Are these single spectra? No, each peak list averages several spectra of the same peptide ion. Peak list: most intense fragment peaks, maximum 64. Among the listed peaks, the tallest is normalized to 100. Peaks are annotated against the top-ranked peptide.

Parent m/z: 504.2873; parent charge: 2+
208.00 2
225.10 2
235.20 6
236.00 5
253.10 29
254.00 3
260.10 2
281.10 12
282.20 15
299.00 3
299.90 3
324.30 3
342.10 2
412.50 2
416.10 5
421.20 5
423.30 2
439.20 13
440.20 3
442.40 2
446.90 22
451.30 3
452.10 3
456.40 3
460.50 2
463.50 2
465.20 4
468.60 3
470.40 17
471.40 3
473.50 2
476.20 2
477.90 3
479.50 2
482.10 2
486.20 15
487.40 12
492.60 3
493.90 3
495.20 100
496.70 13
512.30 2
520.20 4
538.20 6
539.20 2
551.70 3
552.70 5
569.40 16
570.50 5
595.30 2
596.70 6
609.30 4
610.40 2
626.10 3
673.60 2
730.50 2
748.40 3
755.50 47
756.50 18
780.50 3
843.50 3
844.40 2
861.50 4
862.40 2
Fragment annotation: y4 470.40, y5 569.40, y6 755.50, y7 2+ 446.90, b2 253.10, b3 439.20, b4 538.20, b6 748.40, b7 861.50, b3-H2O 421.20, b4-H2O 520.20, b7-H2O 843.50, a2 225.10, precursor-H2O 2+ 495.20, b3 isotope 440.20, y4 isotope 471.40, b4 isotope 539.20, y5 isotope 570.50, y6 isotope 756.50, b7-H2O isotope 844.40, b7 isotope 862.40
Candidate: DHWVPLLK (prob. 99%)
Chemical formula: C49H74N12O11
Monoisotopic mass: 1006.5600 Da
Taxon: Schizosaccharomyces pombe

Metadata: Sample organism: Schizosaccharomyces pombe. Fragmentation technique: CID. Fragment masses are of low resolution, good to about 0.5 m/z.